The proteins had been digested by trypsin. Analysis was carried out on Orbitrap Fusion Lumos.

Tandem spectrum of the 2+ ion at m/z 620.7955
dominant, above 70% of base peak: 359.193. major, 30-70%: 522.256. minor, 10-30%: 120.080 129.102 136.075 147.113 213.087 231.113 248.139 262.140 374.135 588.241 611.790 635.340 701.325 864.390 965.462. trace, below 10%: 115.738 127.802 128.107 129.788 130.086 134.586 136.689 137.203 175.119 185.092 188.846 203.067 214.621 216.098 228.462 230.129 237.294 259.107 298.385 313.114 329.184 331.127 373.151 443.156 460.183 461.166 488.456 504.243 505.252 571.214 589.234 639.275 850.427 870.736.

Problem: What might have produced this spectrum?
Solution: QFDSQIYPDK, 0.99

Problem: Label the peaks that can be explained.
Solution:
120.08: imm(F)
129.10: y1-H2O+
130.09: y1-NH3+
136.08: imm(Y)
147.11: y1+
185.09: int(PD-CO)
203.07: int(DS)
213.09: int(PD)
216.10: int(SQ)
248.14: a2+
259.11: b2-NH3+
262.14: y2+
313.11: int(DSQ-H2O)
329.18: int(SQI)
331.13: int(DSQ)
359.19: y3+
373.15: b3-H2O+
374.14: b3-NH3+
460.18: b4-H2O+
461.17: b4-NH3+
504.24: y4-H2O+
522.26: y4+
588.24: b5-H2O+
611.79: p-H2O++
635.34: y5+
701.33: b6-H2O+
850.43: y7+
864.39: b7-H2O+
965.46: y8+

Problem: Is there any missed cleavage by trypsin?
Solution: Missed sites: 0.

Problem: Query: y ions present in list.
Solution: y1, y2, y3, y4, y5, y7 and y8.

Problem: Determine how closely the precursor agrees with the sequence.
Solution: Error -0.6 ppm vs. calculated m/z 620.7959.

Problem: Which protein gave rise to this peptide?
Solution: Peptidase family S9B, dipeptidylpeptidase IV domain protein (Fjoh_1419, A5FK22), residues 689 to 698.